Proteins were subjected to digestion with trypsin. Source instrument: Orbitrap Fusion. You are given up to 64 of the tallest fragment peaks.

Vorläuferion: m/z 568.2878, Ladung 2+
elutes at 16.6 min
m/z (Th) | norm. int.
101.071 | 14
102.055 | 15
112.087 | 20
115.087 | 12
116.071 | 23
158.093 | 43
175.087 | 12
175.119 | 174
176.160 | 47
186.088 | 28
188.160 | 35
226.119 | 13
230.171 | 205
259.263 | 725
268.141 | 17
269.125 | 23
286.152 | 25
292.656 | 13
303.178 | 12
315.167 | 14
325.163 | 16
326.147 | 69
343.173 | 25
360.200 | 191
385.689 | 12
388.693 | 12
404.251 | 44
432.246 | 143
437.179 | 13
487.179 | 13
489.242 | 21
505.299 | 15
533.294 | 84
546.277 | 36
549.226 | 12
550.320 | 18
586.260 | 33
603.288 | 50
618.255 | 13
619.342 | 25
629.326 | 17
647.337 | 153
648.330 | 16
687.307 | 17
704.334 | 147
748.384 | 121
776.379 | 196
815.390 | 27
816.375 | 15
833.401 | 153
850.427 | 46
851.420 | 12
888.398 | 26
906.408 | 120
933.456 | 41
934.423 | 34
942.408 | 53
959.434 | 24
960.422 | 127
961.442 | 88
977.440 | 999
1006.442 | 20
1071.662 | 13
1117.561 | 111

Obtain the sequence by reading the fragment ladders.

The precursor's neutral mass is 1134.561 Da, given m/z 568.2878 and charge 2+.

y series, read from the C-terminus, starting from water plus a proton (19.018):
y1 175.119: +156.101 = R
y2 303.178: +128.059 = Q
y3 360.200: +57.022 = G
y4 489.242: +129.042 = E
y5 603.288: +114.046 = N
y6 704.334: +101.046 = T
Spacing between the final y ion and MH+: 431.23 = a gap consistent with A + M, or D + S, after taking off the terminal +229.16

b ladder, read from the N-terminal end, beginning with a proton (1.007):
b(n) 432.246: +431.239 = a gap consistent with A + M, or D + S, or T + T, after taking off the terminal +229.16
b(n) 533.294: +101.048 = T
b(n) 647.337: +114.043 = N
b(n) 776.379: +129.042 = E
b(n) 833.401: +57.022 = G
MH+ - H2O - last b ion: 284.16 = a gap consistent with Q + R

What the steps support is <431.239>TNEGQR; they leave the rest open.

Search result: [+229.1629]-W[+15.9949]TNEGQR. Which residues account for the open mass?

431.239 = [+229.1629]-W[+15.9949] (calculated 431.237)
Total: 1134.562 Da calculated, 1134.561 Da from the precursor.

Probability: 90%
Ions assigned:
175.119,y1
303.178,y2
360.200,y3
489.242,y4
603.288,y5
704.334,y6
432.246,b1
533.294,b2
647.337,b3
776.379,b4
833.401,b5
158.093,y1-NH3
286.152,y2-NH3
343.173,y3-NH3
586.260,y5-NH3
687.307,y6-NH3
629.326,b3-H2O
815.390,b5-H2O
816.375,b5-NH3
404.251,a1
505.299,a2
619.342,a3
748.384,a4
101.071,Imm-Q
102.055,Imm-E
112.087,Imm-R-NH3
230.171,cleaved tag